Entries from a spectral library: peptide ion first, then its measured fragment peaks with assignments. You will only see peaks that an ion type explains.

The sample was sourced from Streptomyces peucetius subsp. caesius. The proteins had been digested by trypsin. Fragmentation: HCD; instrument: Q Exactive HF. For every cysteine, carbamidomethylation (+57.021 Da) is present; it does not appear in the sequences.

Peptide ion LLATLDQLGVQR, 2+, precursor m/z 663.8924
101.071 14 immonium Q
143.118 10 int LG-CO
158.092 9 y1-NH3
171.113 12 int LG
173.092 15 int AT
175.119 46 y1
185.128 8 int LA
187.145 11 int TL-CO
197.129 12 int TL-H2O
199.181 100 a2
215.139 8 int TL
227.175 71 b2
242.150 7 int QL
298.212 11 b3
303.178 9 y2
357.177 8 int LDQ
381.250 10 b4-H2O
459.269 39 y4
572.352 22 y5
700.411 40 y6
815.438 53 y7
868.515 19 b8
1029.570 34 y9
1100.605 54 y10
Estimated confidence: 99%

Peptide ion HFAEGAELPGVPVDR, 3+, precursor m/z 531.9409
110.072 31 immonium H
120.081 19 immonium F
127.087 11 int PG-CO
129.066 5 int GA
155.082 66 int PG
158.092 8 y1-NH3
169.134 14 int VP-CO
175.119 77 y1
187.071 5 int EG
197.129 9 int VP
243.637 10 y4^2
254.150 21 int PGV
257.141 15 a2
273.119 5 y2-NH3
285.135 35 b2
312.155 7 int PVD
338.161 13 b3-H2O
356.171 7 b3
370.210 16 y7^2
389.215 6 y3
469.241 13 y4-NH3
485.217 8 b4
486.268 95 y4
542.233 13 b5
595.256 6 b6-H2O
613.270 23 b6
642.358 33 y6
714.320 12 a7
724.304 5 b7-H2O
739.410 100 y7
742.314 59 b7
855.404 11 b8
Estimated confidence: 99%

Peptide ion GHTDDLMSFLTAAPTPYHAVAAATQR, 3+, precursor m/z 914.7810
195.088 70 b2
209.103 8 int HA
296.134 17 b3
462.753 13 y9^2
475.260 9 y4
508.179 8 b5-H2O
526.188 9 b5
546.298 14 y5
592.814 26 y11^2
611.276 8 a6
617.339 26 y6
621.262 10 b6-H2O
639.262 17 b6
691.859 15 y13^2
716.408 32 y7
727.376 12 y14^2
752.302 9 b7-H2O
770.308 15 b7
787.443 37 y8
813.413 9 y16^2
839.338 11 b8-H2O
857.344 8 b8
924.496 18 y9
986.403 9 b9-H2O
1004.413 17 b9
1052.526 9 y20^2
1087.558 8 y10
1117.492 10 b10
1184.617 40 y11
1285.662 11 y12
1360.616 13 b13
1382.719 100 y13
1453.772 18 y14
1524.772 15 y15
Estimated confidence: 99%